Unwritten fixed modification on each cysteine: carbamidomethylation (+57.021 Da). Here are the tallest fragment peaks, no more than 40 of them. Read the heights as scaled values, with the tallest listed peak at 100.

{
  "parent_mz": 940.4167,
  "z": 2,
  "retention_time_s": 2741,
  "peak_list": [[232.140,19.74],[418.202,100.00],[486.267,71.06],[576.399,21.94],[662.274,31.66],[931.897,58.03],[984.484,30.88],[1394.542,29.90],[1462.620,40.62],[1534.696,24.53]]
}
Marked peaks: y2 = 232.140, y4 = 418.202, b4 = 486.267, y6 = 662.274, p-NH3^2 = 931.897, y13 = 1394.542, b13 = 1462.620
Proposed peptide: RITDSSVQTDDEDGEGR
Confidence: very likely
Runners-up: -
PTMs: none | Mass error: -0.2 ppm | Intensity explained: 82% | Measured neutral mass: 1878.819 Da | Order not shown by the fragments: R1-D4, S5-D11, E12-D13, G14-E15, G16-R17

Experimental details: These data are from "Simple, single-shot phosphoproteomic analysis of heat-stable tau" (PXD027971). The study's record names Macaca mulatta and Rattus norvegicus. Recorded for this sample: material: dorsolateral prefrontal cortex; time: 19.5 years of age; age group: aged, low tau phosphorylation; extract: heat-stable fraction, total lysate (unenriched). Digestion protease: trypsin. The measurements were made on Q Exactive.